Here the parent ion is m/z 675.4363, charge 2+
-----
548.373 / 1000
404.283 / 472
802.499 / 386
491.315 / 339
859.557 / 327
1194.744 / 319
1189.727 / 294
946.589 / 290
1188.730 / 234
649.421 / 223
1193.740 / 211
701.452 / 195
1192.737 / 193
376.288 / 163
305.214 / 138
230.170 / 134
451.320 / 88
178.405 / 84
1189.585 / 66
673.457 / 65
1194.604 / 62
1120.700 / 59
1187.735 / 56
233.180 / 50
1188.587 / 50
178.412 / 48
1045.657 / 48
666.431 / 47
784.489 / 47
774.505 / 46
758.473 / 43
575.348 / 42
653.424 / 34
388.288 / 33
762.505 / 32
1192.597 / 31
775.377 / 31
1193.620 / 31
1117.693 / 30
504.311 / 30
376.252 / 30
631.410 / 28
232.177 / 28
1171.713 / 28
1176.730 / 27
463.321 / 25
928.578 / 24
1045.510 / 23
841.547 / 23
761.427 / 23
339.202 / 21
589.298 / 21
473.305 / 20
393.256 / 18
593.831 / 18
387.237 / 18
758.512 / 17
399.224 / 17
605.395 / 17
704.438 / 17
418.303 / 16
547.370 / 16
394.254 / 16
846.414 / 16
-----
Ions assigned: {"451.320": "y1", "548.373": "y2", "649.421": "y3", "762.505": "y4", "859.557": "y5", "946.589": "y6", "404.283": "b1", "491.315": "b2", "701.452": "b4", "802.499": "b5", "631.410": "y3-H2O", "841.547": "y5-H2O", "928.578": "y6-H2O", "473.305": "b2-H2O", "784.489": "b5-H2O", "376.288": "a1", "463.321": "a2", "673.457": "a4", "774.505": "a5", "666.431": "precursor-H2O 2+", "399.224": "internal SPLT", "305.214": "whole tag"}
What it could be:
#1 [TMTpro]-VSPLTPK[TMTpro], confident
Calculated monoisotopic mass: 1348.8575 Da; Mass error: +0.4 ppm; Bond coverage: 6 of 6; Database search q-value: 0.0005; From protein: Lysine-specific demethylase 3B (KDM3B, Q7LBC6); Taxon: Homo sapiens; Order not shown by the fragments: none

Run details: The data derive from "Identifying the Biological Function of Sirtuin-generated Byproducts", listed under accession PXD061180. The sample comes from Homo sapiens. The sample: strain: HCT116; material: cell lysate; extract: soluble fraction after 48-58 °C heat gradient; multiplexed treatments: water control, O-acetyl-ADP-ribose, ADP-ribose, nicotinamide, NAD, AMP (1 mM each). For digestion, trypsin was used. Instrument: Orbitrap Fusion Lumos, HCD.